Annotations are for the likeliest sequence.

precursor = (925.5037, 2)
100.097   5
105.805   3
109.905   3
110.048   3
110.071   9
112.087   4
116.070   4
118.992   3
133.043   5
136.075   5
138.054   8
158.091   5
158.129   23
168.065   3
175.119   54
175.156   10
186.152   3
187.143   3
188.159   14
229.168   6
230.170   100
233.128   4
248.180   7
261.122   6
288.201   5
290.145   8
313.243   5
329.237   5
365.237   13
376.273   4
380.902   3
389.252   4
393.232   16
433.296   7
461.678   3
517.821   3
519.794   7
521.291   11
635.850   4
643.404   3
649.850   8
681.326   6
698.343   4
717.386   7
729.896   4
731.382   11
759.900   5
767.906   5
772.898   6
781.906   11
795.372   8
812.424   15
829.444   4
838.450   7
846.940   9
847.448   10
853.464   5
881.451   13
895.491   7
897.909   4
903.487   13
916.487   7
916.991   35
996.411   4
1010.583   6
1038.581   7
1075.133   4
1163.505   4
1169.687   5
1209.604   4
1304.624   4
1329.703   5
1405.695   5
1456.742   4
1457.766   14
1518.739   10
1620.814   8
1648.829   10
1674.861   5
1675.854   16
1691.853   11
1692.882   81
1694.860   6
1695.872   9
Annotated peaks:
mz,ion
175.119,y1
288.201,y2
389.252,y3
812.424,y6
1169.687,y7
1329.703,y8
1457.766,y9
393.232,b1
521.291,b2
681.326,b3
1038.581,b4
649.850,b6++
731.382,b7++
781.906,b8++
838.450,b9++
158.091,y1-NH3
698.343,y5-NH3
772.898,b8-H2O++
829.444,b9-H2O++
365.237,a1
1010.583,a4
916.487,prec-H2O++
916.991,prec-NH3++
112.087,imm(R-NH3)
133.043,imm(C(cam))
136.075,imm(Y)
230.170,cleaved tag
Putative peptide: (+229.16)-YQC(+57.02)K(+229.16)PYYTLR
Conf.: 99%
Alternatives: none found
Calculated monoisotopic mass: 1848.9962 Da
Cleavages seen: 8 of 9
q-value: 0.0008
Protein: Haptoglobin (HP, Q2TBU0)
Protein positions: 104-113
Observed mass: 1848.993 Da
Stretches of unproven order: P5-Y6

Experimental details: Sample species: Bos taurus. The study asks how the plasma proteome of dairy cows changes during the transition from late pregnancy to early lactation, and whether it differs between over-conditioned (high body condition score) and normal cows. Plasma from 5 cows per group at days -49, +7 and +21 relative to calving was measured by TMT 10plex quantitative proteomics, with a pooled internal standard in each plex. Recorded for this sample: strain: Holstein; material: blood plasma. Digested with trypsin. Analysis was carried out on Q Exactive Plus.